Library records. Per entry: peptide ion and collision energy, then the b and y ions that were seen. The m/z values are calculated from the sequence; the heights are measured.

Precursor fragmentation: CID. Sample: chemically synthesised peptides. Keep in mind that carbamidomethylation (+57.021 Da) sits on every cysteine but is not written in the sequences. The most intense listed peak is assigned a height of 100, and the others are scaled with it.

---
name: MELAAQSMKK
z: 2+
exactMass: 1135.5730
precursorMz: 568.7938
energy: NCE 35
masses: [261.090, 275.208, 346.692, 374.174, 382.210, 406.248, 438.752, 445.212, 493.280, 495.741, 503.273, 516.249, 621.339, 644.307, 692.376, 731.339, 763.413, 862.380, 876.497, 990.475, 1005.540]
heights: [59, 5, 3, 33, 4, 4, 89, 10, 19, 3, 31, 6, 25, 4, 72, 6, 89, 9, 100, 12, 13]
label: ["b2", "y2", "y6++", "b3", "y7++", "y3", "y8++", "b4", "y4", "b9++", "y9++", "b5", "y5", "b6", "y6", "b7", "y7", "b8", "y8", "b9", "y9"]

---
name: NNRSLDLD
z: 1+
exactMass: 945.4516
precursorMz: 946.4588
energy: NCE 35
masses: [385.194, 472.226, 585.310, 700.337, 718.373, 813.421, 832.416]
heights: [3, 2, 3, 100, 4, 20, 2]
label: ["b3", "b4", "b5", "b6", "y6", "b7", "y7"]

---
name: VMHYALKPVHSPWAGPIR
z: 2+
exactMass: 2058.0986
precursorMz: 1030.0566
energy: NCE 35
masses: [368.175, 442.277, 531.238, 602.276, 715.360, 796.446, 837.932, 843.455, 846.473, 883.478, 915.002, 940.507, 980.522, 1020.537, 1039.576, 1119.606, 1176.635, 1216.659, 1263.667, 1344.754, 1457.838, 1528.875, 1617.836, 1691.938, 1884.994]
heights: [4, 1, 4, 12, 27, 13, 1, 9, 3, 11, 10, 1, 2, 8, 1, 2, 6, 100, 5, 21, 9, 8, 1, 3, 2]
label: ["b3", "y4", "b4", "b5", "b6", "y7", "b15++", "b7", "y15++", "y8", "y16++", "b8", "y17++", "y9", "b9", "y10", "b10", "y11", "b11", "y12", "y13", "y14", "b14", "y15", "b17"]

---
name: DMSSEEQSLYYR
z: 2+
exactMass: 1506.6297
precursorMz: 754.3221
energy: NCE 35
masses: [247.075, 334.107, 338.182, 421.139, 501.246, 544.256, 550.181, 587.772, 614.330, 631.288, 679.224, 696.809, 701.362, 807.283, 829.420, 894.315, 958.463, 1007.399, 1087.505, 1170.462, 1174.537, 1261.570, 1333.525]
heights: [6, 7, 36, 2, 100, 1, 8, 2, 23, 43, 16, 4, 56, 18, 36, 11, 47, 39, 20, 25, 24, 25, 11]
label: ["b2", "b3", "y2", "b4", "y3", "y8++", "b5", "y9++", "y4", "y10++", "b6", "y11++", "y5", "b7", "y6", "b8", "y7", "b9", "y8", "b10", "y9", "y10", "b11"]

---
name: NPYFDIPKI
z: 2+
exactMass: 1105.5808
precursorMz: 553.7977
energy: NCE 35
masses: [212.103, 260.197, 357.250, 375.166, 448.250, 470.334, 488.250, 496.776, 522.235, 585.361, 637.262, 732.429, 750.346, 847.398, 895.492, 975.493, 992.545]
heights: [7, 7, 94, 20, 33, 31, 16, 100, 11, 36, 21, 51, 49, 6, 27, 5, 2]
label: ["b2", "y2", "y3", "b3", "y7++", "y4", "b8++", "y8++", "b4", "y5", "b5", "y6", "b6", "b7", "y7", "b8", "y8"]

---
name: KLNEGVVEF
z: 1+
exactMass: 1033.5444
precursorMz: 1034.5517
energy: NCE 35
masses: [356.229, 394.197, 485.272, 542.293, 550.287, 641.362, 679.330, 740.430, 793.373, 869.473]
heights: [4, 1, 13, 5, 2, 49, 2, 74, 6, 100]
label: ["b3", "y3", "b4", "b5", "y5", "b6", "y6", "b7", "y7", "b8"]

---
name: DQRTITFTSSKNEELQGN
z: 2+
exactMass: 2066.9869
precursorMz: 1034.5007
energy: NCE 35
masses: [400.194, 431.225, 501.242, 614.326, 689.310, 715.373, 754.871, 803.353, 819.392, 834.907, 862.442, 875.934, 912.958, 931.448, 939.963, 963.489, 968.474, 976.987, 1018.480, 1050.521, 1105.512, 1137.553, 1206.560, 1265.648, 1353.628, 1379.691, 1454.676, 1508.734, 1637.777, 1750.861]
heights: [2, 2, 3, 12, 1, 9, 2, 3, 6, 2, 19, 4, 5, 1, 15, 16, 95, 100, 7, 8, 6, 9, 8, 16, 4, 4, 5, 6, 6, 3]
label: ["b3", "y4", "b4", "b5", "y6", "b6", "b13++", "y7", "b14++", "y15++", "b7", "b15++", "y16++", "y8", "b16++", "b8", "b17++", "y17++", "y9", "b9", "y10", "b10", "y11", "b11", "y12", "b12", "y13", "b13", "b14", "b15"]

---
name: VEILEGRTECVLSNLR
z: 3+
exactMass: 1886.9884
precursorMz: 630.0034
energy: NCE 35
masses: [201.627, 229.118, 342.202, 402.246, 431.234, 455.286, 489.278, 514.275, 546.279, 584.329, 594.290, 602.362, 624.330, 643.824, 652.841, 700.366, 701.430, 717.362, 743.882, 773.904, 797.452, 800.904, 830.446, 857.446, 861.461, 894.967, 1027.542]
heights: [5, 12, 12, 5, 4, 6, 25, 7, 2, 9, 17, 26, 2, 16, 35, 13, 6, 45, 4, 58, 2, 2, 100, 2, 7, 6, 3]
label: ["y3++", "b2", "b3", "y3", "y7++", "b4", "y4", "b9++", "y9++", "b5", "b10++", "y5", "y10++", "b11++", "y11++", "b12++", "y6", "y12++", "b13++", "y13++", "b7", "b14++", "y14++", "b15++", "y7", "y15++", "b9"]

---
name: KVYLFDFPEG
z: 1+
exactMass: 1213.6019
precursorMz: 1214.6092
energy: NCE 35
masses: [504.318, 651.386, 766.413, 824.383, 913.482, 987.446, 1010.535, 1139.577]
heights: [3, 15, 33, 2, 100, 2, 7, 43]
label: ["b4", "b5", "b6", "y7", "b7", "y8", "b8", "b9"]

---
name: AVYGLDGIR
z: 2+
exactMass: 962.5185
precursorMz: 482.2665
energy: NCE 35
masses: [171.113, 175.119, 288.203, 334.176, 345.224, 391.198, 397.214, 446.748, 460.251, 504.282, 573.336, 619.309, 630.357, 789.414, 793.420]
heights: [13, 5, 2, 10, 9, 7, 100, 4, 20, 10, 11, 5, 30, 4, 70]
label: ["b2", "y1", "y2", "b3", "y3", "b4", "y7++", "y8++", "y4", "b5", "y5", "b6", "y6", "b8", "y7"]

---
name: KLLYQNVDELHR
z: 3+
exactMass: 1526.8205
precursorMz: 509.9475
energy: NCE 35
masses: [156.593, 175.119, 213.135, 242.186, 277.656, 312.178, 323.700, 335.169, 355.270, 380.721, 384.704, 425.262, 430.255, 487.769, 518.334, 552.290, 554.305, 587.286, 608.832, 643.828, 646.392, 669.331, 677.362, 700.370, 760.435, 768.400, 859.504, 882.443, 974.531, 1010.501, 1103.573, 1216.657]
heights: [1, 10, 1, 4, 5, 15, 2, 11, 12, 7, 10, 19, 8, 3, 10, 2, 23, 16, 1, 52, 9, 100, 10, 90, 29, 5, 6, 7, 5, 1, 4, 2]
label: ["y2++", "y1", "y3++", "b2", "y4++", "y2", "b5++", "y5++", "b3", "b6++", "y6++", "y3", "b7++", "b8++", "b4", "b9++", "y4", "y9++", "b10++", "y10++", "b5", "y5", "b11++", "y11++", "b6", "y6", "b7", "y7", "b8", "y8", "b9", "b10"]

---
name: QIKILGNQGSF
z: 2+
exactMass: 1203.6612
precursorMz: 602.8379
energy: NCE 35
masses: [242.150, 253.118, 310.140, 327.221, 370.245, 438.198, 448.272, 476.782, 482.267, 483.329, 520.298, 538.809, 552.241, 596.413, 609.263, 653.434, 722.347, 767.477, 835.431, 895.536, 952.557, 963.526, 1039.589]
heights: [9, 9, 7, 5, 9, 42, 7, 9, 5, 14, 100, 2, 16, 19, 16, 9, 37, 9, 19, 14, 7, 33, 9]
label: ["b2", "y2", "y3", "b6++", "b3", "y4", "b8++", "b9++", "y9++", "b4", "b10++", "y10++", "y5", "b5", "y6", "b6", "y7", "b7", "y8", "b8", "b9", "y9", "b10"]

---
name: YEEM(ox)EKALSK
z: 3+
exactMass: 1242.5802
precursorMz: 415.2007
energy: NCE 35
masses: [147.113, 234.145, 273.684, 293.113, 347.229, 418.266, 449.187, 476.244, 505.729, 540.766, 546.361, 549.245, 675.404, 698.234]
heights: [7, 4, 1, 31, 3, 2, 1, 92, 2, 100, 2, 2, 2, 1]
label: ["y1", "y2", "y5++", "b2", "y3", "y4", "b7++", "y8++", "b8++", "y9++", "y5", "b9++", "y6", "b5"]

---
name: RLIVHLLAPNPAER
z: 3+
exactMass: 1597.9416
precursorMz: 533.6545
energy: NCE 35
masses: [175.119, 293.651, 310.206, 342.177, 366.748, 375.199, 377.696, 423.290, 434.238, 458.808, 472.251, 482.345, 490.780, 507.335, 559.309, 564.356, 586.294, 612.882, 619.404, 683.347, 712.922, 732.488, 754.384, 845.572, 867.468, 916.609, 980.552]
heights: [2, 1, 42, 19, 62, 8, 6, 61, 5, 100, 12, 12, 6, 2, 2, 5, 3, 5, 24, 81, 3, 4, 32, 3, 22, 12, 3]
label: ["y1", "y5++", "b5++", "y6++", "b6++", "y3", "y7++", "b7++", "y8++", "b8++", "y4", "b4", "y9++", "b9++", "y10++", "b10++", "y5", "b11++", "b5", "y6", "b13++", "b6", "y7", "b7", "y8", "b8", "y9"]